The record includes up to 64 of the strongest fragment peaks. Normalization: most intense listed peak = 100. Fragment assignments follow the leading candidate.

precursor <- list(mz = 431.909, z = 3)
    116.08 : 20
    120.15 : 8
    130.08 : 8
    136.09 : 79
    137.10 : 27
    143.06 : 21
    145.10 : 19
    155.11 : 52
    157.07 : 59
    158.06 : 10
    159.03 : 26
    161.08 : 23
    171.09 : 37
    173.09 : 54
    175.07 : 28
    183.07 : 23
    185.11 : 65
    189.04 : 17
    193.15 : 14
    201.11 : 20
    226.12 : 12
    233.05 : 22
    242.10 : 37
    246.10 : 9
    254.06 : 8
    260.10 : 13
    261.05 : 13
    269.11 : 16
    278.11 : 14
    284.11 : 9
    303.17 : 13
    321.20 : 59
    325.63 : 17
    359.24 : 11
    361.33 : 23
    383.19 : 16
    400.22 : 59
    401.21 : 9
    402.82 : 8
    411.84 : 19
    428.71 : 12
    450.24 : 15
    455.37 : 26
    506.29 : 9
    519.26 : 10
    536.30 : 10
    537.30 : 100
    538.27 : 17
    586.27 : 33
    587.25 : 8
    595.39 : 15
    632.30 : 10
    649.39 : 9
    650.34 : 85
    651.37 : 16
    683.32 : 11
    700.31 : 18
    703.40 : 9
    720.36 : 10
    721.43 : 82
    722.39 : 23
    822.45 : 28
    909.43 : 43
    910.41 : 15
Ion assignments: 185.11: y1 +R[Label:13C(6)15N(4)] | 321.20: y2 +K[Label:13C(6)15N(2)] | 161.08: y2++ | 450.24: y3 +E | 537.30: y4 +S | 650.34: y5 +L | 325.63: y5++ | 721.43: y6 +A | 361.33: y6++ | 822.45: y7 +T | 411.84: y7++ | 909.43: y8 +S | 455.37: y8++ | 201.11: b2 +EA | 303.17: y2-H2O | 519.26: y4-H2O | 183.07: b2-H2O | 254.06: b3-H2O | 173.09: a2 | 538.27: y4 iso1 | 651.37: y5 iso1 | 722.39: y6 iso1 | 910.41: y8 iso1
Best match: EAALSTALSEK[Label:13C(6)15N(2)]R[Label:13C(6)15N(4)]
Confidence: 99%
Monoisotopic mass: 1292.7055 Da
Matched intensity: 49%
Cleavages seen: 9 of 11
Source protein: Prelamin-A/C (LMNA, P02545)
Residues: 145-156
Organism: Homo sapiens
Observed mass: 1292.705 Da
Residues whose order the peaks leave open: E1-A2, A3-L4

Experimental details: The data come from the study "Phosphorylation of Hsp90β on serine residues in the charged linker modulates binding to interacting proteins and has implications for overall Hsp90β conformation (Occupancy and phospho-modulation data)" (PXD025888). Derived from Homo sapiens. Spectra were acquired on Orbitrap Fusion. Fragment masses are of low resolution, good to about 0.5 m/z.